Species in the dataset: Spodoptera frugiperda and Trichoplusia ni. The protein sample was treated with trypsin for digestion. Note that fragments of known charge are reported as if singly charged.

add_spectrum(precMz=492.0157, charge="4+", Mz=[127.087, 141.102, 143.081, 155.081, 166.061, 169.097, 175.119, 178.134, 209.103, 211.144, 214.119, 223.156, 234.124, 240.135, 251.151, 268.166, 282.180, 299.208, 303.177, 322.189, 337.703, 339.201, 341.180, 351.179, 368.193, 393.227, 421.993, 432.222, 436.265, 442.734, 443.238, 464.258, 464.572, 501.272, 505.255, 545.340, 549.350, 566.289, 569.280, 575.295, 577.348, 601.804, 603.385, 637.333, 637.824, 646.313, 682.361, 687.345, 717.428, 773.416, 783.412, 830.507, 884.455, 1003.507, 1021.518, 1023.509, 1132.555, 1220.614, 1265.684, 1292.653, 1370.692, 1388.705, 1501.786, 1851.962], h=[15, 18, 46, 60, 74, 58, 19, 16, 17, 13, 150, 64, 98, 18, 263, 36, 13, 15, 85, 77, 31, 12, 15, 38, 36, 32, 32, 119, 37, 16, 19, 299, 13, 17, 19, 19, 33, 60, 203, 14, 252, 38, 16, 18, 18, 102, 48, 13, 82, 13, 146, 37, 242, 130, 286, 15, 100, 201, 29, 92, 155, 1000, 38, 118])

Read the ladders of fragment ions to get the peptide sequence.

For precursor m/z 492.0157 and charge 4+: neutral mass 1964.034 Da.

y-ion ladder, read starting at the C-terminus, from H2O plus a proton (19.018):
y1 175.119: +156.101 = R
y? 303.177: +128.058 = a gap that fits Q, or A + G (order open)
y? 432.222: +129.045 = E
y? 569.280: +137.058 = H
y? 682.361: +113.081 = L/I
y? 783.412: +101.051 = T
y? 884.455: +101.043 = T
y? 1021.518: +137.063 = H
y? 1220.614: +199.096 = a gap that fits A + Q (order open)
y? 1388.705: +168.091 = a gap that fits A + P (order open)
y? 1501.786: +113.081 = L/I
y? 1851.962: +350.176 = a stretch of undetermined residues
Whole peptide (MH+) minus the last y ion: 113.08 = L/I

With a proton (1.007) as the starting point, the b ladder from the N-terminus reads:
b2 251.151: +250.144 = a gap that fits H + L/I (order open)
b3 322.189: +71.038 = A
b4 393.227: +71.038 = A
b5 464.258: +71.031 = A
b6 577.348: +113.090 = L/I

Joining the ladders at b 251.151 and y 1851.962: 137.06 = H

These singly charged ions give only part of the sequence: LHAAAL<168.091><199.096>HTTLHE<128.058>R. Any L could be I.

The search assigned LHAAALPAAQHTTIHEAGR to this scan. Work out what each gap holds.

168.091 = PA (calculated 168.090)
199.096 = AQ (calculated 199.096)
128.058 = AG (calculated 128.059)
Whole peptide: calculated 1964.034 Da, measured 1964.034.

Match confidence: almost certain, 99%
Peaks accounted for:
internal PA-CO: 141.102
internal AA: 143.081
internal PA: 169.097
y1: 175.119
internal HA: 209.103
internal LP: 211.144
internal AAA: 214.119
a2: 223.156
internal PAA: 240.135
b2: 251.151
internal ALP: 282.180
y3: 303.177
b3: 322.189
b7++: 337.703
y9+++: 341.180
internal HAAA: 351.179
internal PAAQ: 368.193
b4: 393.227
y4: 432.222
a5: 436.265
y8++: 442.734
y8++ isotope: 443.238
b5: 464.258
y14+++: 501.272
internal PAAQH: 505.255
a6: 549.350
y10-H2O++: 566.289
y5: 569.280
y10++: 575.295
b6: 577.348
y11-H2O++: 601.804
y12-H2O++: 637.333
y12-NH3++: 637.824
y6: 682.361
y7: 783.412
y8: 884.455
y9-H2O: 1003.507
y9: 1021.518
y10-NH3: 1132.555
y11: 1220.614
b13-H2O: 1265.684
y13-H2O: 1370.692
y13: 1388.705
y14: 1501.786
y18: 1851.962